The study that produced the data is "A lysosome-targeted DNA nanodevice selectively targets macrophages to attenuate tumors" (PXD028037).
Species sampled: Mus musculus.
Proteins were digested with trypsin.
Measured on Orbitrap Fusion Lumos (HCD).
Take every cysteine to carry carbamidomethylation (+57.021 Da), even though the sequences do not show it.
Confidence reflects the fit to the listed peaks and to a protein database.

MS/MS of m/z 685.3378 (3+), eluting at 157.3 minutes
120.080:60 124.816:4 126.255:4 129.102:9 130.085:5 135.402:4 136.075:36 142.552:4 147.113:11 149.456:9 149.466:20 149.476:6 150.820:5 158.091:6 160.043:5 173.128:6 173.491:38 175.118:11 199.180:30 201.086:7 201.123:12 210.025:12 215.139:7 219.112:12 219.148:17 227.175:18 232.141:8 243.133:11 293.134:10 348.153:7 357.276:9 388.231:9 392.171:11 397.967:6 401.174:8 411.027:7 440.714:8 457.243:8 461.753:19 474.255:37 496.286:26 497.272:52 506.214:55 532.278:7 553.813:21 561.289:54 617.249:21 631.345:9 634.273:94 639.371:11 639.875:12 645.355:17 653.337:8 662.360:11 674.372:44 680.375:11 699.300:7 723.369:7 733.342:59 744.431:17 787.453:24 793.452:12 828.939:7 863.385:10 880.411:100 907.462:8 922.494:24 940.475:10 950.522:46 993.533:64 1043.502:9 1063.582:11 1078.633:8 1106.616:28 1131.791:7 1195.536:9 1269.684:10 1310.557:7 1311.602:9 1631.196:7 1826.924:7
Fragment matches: 880.41: y7, 634.27: y5, 120.08: imm F, 733.34: y6, 506.21: y4, 199.18: a2, 617.25: y5-NH3, 227.18: b2, 645.36: b6, 744.43: b7, 392.17: y3, 175.12: y1, 863.39: y7-NH3, 1043.50: b10-H2O, 1195.54: y10, 440.71: y7++, 232.14: y2, 348.15: internal EAF, 1310.56: y11, 158.09: y1-NH3
Likeliest peptide: ILEAFAVDDSIFVQNCGR
Confidence: very high, 99%
Theoretical neutral mass: 2052.9939 Da | Precursor mass error: -1.1 ppm | Bond coverage: 11 of 17 | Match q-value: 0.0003 | Protein: Phosphatidylinositol 3,4,5-trisphosphate-dependent Rac exchanger 1 protein (Prex1, Q69ZK0) | Organism: Mus musculus | Measured neutral mass: 2052.992 Da
Probable co-eluting peptide: REPIPSLEAIYLLSPTEK/3 at m/z 686.05, with 147.11: y1, 474.26: y4, 496.29: b4, 561.29: y5, 674.37: y6, 680.38: b6, 787.45: y7, 793.45: b7, 922.49: b8, 950.52: y8, 993.53: b9, 1106.62: b10, 1269.68: b11